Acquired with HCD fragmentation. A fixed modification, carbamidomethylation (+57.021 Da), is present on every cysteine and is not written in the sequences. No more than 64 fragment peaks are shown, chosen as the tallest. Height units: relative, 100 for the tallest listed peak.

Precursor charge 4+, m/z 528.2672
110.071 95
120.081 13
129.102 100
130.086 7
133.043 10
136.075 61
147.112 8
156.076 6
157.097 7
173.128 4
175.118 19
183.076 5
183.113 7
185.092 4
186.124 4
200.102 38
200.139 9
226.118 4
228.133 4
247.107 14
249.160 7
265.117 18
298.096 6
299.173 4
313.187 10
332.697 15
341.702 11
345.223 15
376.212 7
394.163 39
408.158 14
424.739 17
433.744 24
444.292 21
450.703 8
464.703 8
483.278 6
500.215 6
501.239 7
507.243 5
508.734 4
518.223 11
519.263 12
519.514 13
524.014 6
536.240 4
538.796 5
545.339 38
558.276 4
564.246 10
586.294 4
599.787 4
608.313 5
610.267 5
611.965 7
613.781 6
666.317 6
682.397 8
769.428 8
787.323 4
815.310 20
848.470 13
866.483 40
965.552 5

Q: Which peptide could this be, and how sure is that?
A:
* EYKDCHLAQVPSHTVVAR (secure, 99%)

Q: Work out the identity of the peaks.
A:
ion	m/z
Imm-H	110.071
Imm-C(cam)	133.043
Imm-Y	136.075
internal-PS-CO	157.097
y1	175.118
internal-PS	185.092
internal-AQ	200.102
internal-QV-CO	200.139
internal-QV	228.133
a2	265.117
internal-CH	298.096
internal-AQV	299.173
internal-LAQ	313.187
y6-H2O++	332.697
y6++	341.702
y3	345.223
y7-H2O++	376.212
b6-H2O++	408.158
y8-H2O++	424.739
y8++	433.744
y4	444.292
b7-H2O++	464.703
y9++	483.278
b8-H2O++	500.215
b4-H2O	518.223
prec-NH3++++	524.014
y10-NH3++	538.796
y5	545.339
b9-H2O++	564.246
b10-H2O++	613.781
y6	682.397
y7	769.428
b6-H2O	815.310
y8-H2O	848.470
y8	866.483
y9	965.552

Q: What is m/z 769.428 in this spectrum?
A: At m/z 769.428: y7, corresponding to the last 7 residues (SHTVVAR), charge 1+.

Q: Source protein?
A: Serotransferrin (TF, P02787), residues 256 to 273.

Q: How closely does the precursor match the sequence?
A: We calculate m/z 528.2679, so the error is -1.4 ppm.

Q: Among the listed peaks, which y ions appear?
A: y1, y3, y4, y5, y6, y7, y8 and y9.